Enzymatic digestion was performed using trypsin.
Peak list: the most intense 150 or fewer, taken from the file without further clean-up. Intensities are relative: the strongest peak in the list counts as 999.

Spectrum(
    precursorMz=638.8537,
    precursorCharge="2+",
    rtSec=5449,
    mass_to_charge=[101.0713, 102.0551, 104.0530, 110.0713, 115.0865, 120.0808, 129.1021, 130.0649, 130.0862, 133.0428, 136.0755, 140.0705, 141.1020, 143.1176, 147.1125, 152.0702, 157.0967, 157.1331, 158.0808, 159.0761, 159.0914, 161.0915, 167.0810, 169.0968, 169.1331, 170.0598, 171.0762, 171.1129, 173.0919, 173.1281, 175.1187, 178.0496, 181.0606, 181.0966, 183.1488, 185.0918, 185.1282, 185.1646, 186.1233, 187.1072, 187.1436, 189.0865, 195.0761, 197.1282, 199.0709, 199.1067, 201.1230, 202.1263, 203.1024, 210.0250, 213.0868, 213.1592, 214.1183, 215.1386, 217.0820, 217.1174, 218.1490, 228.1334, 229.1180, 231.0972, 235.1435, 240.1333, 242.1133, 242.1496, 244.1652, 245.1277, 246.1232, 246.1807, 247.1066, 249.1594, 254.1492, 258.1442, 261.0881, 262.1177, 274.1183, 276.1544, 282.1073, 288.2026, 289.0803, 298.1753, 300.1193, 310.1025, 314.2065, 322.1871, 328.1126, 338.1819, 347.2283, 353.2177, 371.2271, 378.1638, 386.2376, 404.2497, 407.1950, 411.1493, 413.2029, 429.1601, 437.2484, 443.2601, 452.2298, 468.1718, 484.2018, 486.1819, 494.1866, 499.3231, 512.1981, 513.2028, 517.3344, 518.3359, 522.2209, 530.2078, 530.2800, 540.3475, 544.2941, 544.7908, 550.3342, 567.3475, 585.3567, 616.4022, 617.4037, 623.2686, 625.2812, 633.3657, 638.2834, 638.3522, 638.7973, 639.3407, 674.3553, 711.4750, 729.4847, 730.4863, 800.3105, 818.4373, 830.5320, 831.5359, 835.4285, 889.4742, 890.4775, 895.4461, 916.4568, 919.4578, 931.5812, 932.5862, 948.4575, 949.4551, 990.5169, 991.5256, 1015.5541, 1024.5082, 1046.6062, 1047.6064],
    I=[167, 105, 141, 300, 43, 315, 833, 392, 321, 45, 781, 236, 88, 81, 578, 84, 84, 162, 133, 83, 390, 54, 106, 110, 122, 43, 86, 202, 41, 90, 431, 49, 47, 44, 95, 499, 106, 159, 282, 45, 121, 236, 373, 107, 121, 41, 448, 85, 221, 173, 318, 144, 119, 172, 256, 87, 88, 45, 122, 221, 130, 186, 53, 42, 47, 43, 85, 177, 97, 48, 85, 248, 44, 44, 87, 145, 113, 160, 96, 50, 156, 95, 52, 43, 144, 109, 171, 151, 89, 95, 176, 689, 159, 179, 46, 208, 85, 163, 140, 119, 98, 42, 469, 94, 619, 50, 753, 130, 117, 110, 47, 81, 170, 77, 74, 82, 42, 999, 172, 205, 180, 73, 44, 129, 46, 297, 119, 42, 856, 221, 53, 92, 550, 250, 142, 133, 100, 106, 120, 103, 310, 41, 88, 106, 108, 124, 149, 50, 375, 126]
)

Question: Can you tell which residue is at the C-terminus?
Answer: Lysine, K.

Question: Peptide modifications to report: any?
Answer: No.

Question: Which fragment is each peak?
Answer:
| m/z | ion |
|---|---|
| 147.1125 | y1 |
| 246.1807 | y2 |
| 347.2283 | y3 |
| 404.2497 | y4 |
| 517.3344 | y5 |
| 616.4022 | y6 |
| 729.4847 | y7 |
| 830.5320 | y8 |
| 931.5812 | y9 |
| 1046.6062 | y10 |
| 231.0972 | b2 |
| 129.1021 | y1-H2O |
| 130.0862 | y1-NH3 |
| 386.2376 | y4-H2O |
| 499.3231 | y5-H2O |
| 711.4750 | y7-H2O |
| 213.0868 | b2-H2O |
| 328.1126 | b3-H2O |
| 429.1601 | b4-H2O |
| 530.2078 | b5-H2O |
| 102.0551 | a1 |
| 203.1024 | a2 |
| 240.1333 | internal GTV-H2O |
| 258.1442 | internal GTV |
| 314.2065 | internal TLV |
| 371.2271 | internal VIGT |
| 518.3359 | y5 13C |
| 617.4037 | y6 13C |
| 730.4863 | y7 13C |
| 831.5359 | y8 13C |
| 932.5862 | y9 13C |
| 1047.6064 | y10 13C |

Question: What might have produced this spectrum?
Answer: ETDTTLVIGTVK
Confidence: confident, 99%

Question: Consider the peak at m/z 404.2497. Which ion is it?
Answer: It is y4 at m/z 404.2497: the last 4 residues (GTVK), charge 1+.

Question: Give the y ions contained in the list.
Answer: y1, y2, y3, y4, y5, y6, y7, y8, y9 and y10.

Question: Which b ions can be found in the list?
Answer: b2.